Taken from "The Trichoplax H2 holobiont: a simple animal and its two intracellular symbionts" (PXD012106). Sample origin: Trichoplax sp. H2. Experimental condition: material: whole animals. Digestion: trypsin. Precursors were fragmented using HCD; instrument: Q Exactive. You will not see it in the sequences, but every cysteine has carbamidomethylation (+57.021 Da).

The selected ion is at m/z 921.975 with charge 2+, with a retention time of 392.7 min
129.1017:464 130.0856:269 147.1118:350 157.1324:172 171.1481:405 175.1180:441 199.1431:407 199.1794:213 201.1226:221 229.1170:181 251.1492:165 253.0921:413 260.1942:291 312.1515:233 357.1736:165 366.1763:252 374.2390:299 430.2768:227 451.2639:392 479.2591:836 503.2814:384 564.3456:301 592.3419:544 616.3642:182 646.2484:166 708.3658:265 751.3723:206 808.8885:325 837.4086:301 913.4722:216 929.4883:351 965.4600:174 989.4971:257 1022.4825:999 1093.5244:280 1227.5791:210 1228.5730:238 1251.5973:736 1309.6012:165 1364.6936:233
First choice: LIDHIFDNCVIENIK
P(correct): 0.99
PTMs: only the fixed ones; Matched intensity: 63%; Protein match: Dolichyl-diphosphooligosaccharide--protein glycosyltransferase subunit 1 (TRIADDRAFT_56383, B3RXZ4); Residues the ladder does not order: F6-D7, N8-V10
What each peak is:
129.1017 464 y1-H2O
130.0856 269 y1-NH3
147.1118 350 y1
157.1324 172 unknown
171.1481 405 unknown
175.1180 441 unknown
199.1431 407 unknown
199.1794 213 a2
201.1226 221 ID-CO internal
229.1170 181 ID internal
251.1492 165 HI internal
253.0921 413 DH internal
260.1942 291 y2
312.1515 233 unknown
357.1736 165 IEN internal
366.1763 252 IDH internal
374.2390 299 y3
430.2768 227 unknown
451.2639 392 a4
479.2591 836 b4
503.2814 384 y4
564.3456 301 a5
592.3419 544 b5
616.3642 182 y5
646.2484 166 unknown
708.3658 265 unknown
751.3723 206 y12 2+
808.8885 325 y13 2+
837.4086 301 unknown
913.4722 216 unknown
929.4883 351 unknown
965.4600 174 unknown
989.4971 257 y8
1022.4825 999 unknown
1093.5244 280 unknown
1227.5791 210 b10
1228.5730 238 b10 isotope
1251.5973 736 y10
1309.6012 165 unknown
1364.6936 233 y11
Another precursor seems to contribute: VVLDGVECQIDILDTAGQEDYAAIR [z=3] - 175.1180 (y1) | 199.1431 (b2) | 430.2768 (y4) | 708.3658 (y6) | 837.4086 (y7) | 965.4600 (y8) | 1022.4825 (y9) | 1093.5244 (y10) | 1309.6012 (y12)